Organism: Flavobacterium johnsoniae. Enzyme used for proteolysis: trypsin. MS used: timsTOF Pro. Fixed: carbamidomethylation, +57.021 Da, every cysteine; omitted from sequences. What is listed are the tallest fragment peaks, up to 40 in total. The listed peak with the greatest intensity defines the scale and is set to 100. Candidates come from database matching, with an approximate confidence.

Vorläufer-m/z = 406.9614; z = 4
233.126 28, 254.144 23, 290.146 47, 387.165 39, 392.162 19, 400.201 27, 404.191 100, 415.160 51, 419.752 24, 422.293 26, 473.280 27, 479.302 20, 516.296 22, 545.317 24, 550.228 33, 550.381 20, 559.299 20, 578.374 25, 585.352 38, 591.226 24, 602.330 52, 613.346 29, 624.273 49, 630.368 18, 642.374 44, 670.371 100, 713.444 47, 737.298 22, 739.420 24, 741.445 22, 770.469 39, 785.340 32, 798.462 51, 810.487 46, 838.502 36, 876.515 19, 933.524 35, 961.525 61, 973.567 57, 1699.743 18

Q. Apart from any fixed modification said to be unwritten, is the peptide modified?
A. No, none to report.

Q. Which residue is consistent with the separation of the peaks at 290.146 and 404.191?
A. Gap of 114.045 observed, consistent with residue mass 114.043 for asparagine (N).

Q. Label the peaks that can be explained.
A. 290.146 -> y2; 404.191 -> y3; 624.273 -> y5; 642.374 -> b5; 739.420 -> b6; 838.502 -> b7; 419.752 -> b7++; 387.165 -> y3-NH3; 550.228 -> y4-NH3; 602.330 -> b10-H2O++; 233.126 -> a2; 516.296 -> internal RPVY; 545.317 -> internal YKPR; 613.346 -> internal PRPVY; 670.371 -> internal PRPVYG

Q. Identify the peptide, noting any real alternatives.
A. PYKPRPVYGYNDR - confident

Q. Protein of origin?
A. Uncharacterized protein (SAMN05444388_11023, A0A1M5SJM9), residues 123 to 135.

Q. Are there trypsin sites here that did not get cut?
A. The peptide contains none.

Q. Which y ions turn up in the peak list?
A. y2, y3 and y5.